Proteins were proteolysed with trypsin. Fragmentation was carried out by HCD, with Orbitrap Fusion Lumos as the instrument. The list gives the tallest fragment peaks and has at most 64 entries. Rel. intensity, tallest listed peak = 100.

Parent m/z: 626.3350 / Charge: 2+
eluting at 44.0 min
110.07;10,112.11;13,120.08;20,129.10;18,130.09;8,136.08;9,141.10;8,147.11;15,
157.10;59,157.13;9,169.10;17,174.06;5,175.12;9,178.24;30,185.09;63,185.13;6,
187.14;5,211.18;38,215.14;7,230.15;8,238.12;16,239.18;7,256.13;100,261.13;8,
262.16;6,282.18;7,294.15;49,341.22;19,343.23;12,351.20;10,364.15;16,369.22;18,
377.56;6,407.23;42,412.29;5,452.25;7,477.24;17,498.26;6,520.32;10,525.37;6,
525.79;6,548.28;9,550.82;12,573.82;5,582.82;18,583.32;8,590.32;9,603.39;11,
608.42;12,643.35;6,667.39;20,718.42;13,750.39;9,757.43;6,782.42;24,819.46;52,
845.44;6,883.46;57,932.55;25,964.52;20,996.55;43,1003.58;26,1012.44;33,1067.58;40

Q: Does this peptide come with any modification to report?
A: Yes. Modification(s): oxidation on M10.

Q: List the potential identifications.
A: SPALTDFIIM[Oxidation]K - confident, 99%

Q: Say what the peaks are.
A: [(120.08, "F immonium"), (129.10, "y(1)-H2O"), (130.09, "y(1)-NH3"), (141.10, "int(PA-CO)"), (147.11, "y(1)"), (157.10, "a(2)"), (157.13, "int(AL-CO)"), (169.10, "int(PA)"), (185.09, "b(2)"), (185.13, "int(AL)"), (187.14, "int(LT-CO)"), (215.14, "int(LT)"), (230.15, "y(2)-CH4SO"), (238.12, "b(3)-H2O"), (256.13, "b(3)"), (261.13, "int(IM[Oxidation])"), (282.18, "int(PAL)"), (294.15, "y(2)"), (341.22, "a(4)"), (343.23, "y(3)-CH4SO"), (351.20, "b(4)-H2O"), (364.15, "int(TDF)"), (369.22, "b(4)"), (407.23, "y(3)"), (452.25, "b(5)-H2O"), (477.24, "int(LTDF)"), (498.26, "int(PALTD)"), (520.32, "y(4)"), (550.82, "y(10)-CH4SO²⁺"), (573.82, "y(10)-H2O²⁺"), (582.82, "y(10)²⁺"), (603.39, "y(5)-CH4SO"), (667.39, "y(5)"), (718.42, "y(6)-CH4SO"), (782.42, "y(6)"), (819.46, "y(7)-CH4SO"), (845.44, "b(8)"), (883.46, "y(7)"), (932.55, "y(8)-CH4SO"), (996.55, "y(8)"), (1003.58, "y(9)-CH4SO"), (1067.58, "y(9)")]

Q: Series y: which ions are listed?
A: y1, y2, y3, y4, y5, y6, y7, y8, y9 and y10.

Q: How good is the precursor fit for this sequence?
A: A theoretical m/z of 626.3363 puts the error at -2.1 ppm.

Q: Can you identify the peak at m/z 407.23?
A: For m/z 407.23, the assignment is y(3): the last 3 residues (IMK), charge 1+.

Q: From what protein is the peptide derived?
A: Propionyl-CoA carboxylase beta chain (CTM62_01615, A0A2D3L4R1), residues 177 to 187; number of other genes with the same peptide: 6.